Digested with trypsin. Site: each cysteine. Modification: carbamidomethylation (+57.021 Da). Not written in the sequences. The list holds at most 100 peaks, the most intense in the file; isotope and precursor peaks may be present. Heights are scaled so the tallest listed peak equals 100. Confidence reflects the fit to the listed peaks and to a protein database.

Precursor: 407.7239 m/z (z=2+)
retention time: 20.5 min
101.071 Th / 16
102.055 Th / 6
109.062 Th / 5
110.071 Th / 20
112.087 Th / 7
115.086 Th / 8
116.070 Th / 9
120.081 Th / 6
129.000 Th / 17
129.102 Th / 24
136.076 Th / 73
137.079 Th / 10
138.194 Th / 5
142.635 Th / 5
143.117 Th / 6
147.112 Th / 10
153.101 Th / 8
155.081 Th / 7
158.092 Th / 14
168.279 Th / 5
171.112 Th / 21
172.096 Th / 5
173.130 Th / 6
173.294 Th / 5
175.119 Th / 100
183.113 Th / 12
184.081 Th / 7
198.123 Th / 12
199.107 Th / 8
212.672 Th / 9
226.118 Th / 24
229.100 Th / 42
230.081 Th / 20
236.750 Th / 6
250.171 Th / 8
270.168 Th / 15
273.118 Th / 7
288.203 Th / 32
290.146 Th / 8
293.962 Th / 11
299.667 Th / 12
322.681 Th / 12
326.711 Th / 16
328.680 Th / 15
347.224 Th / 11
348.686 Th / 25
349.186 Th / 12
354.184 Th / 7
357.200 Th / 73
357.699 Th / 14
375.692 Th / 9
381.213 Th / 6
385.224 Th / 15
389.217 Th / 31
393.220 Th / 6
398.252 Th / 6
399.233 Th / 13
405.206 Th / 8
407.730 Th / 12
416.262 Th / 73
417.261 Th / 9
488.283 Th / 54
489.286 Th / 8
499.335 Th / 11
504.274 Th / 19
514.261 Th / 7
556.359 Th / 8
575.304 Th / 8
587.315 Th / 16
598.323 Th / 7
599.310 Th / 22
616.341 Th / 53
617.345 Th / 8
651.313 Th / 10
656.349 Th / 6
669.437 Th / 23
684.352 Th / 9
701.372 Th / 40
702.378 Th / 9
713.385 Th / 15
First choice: TPQVVDR, probability 99%
Mods: none | Formula: C34H59N11O12 | Error: -1.5 ppm | Explained intensity: 37% | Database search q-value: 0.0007 | Order not shown by the fragments: none
Ions assigned: 101.071 Q immonium, 112.087 R-NH3 immonium, 158.092 y(1)-NH3+, 171.112 a(2)+, 175.119 y(1)+, 199.107 b(2)+, 273.118 y(2)-NH3+, 290.146 y(2)+, 299.667 y(5)-H2O++, 348.686 y(6)-NH3++, 349.186 y(6)-NH3++ isotope, 357.200 y(6)++, 357.699 y(6)++ isotope, 389.217 y(3)+, 488.283 y(4)+, 489.286 y(4)+ isotope, 599.310 y(5)-NH3+, 616.341 y(5)+, 617.345 y(5)+ isotope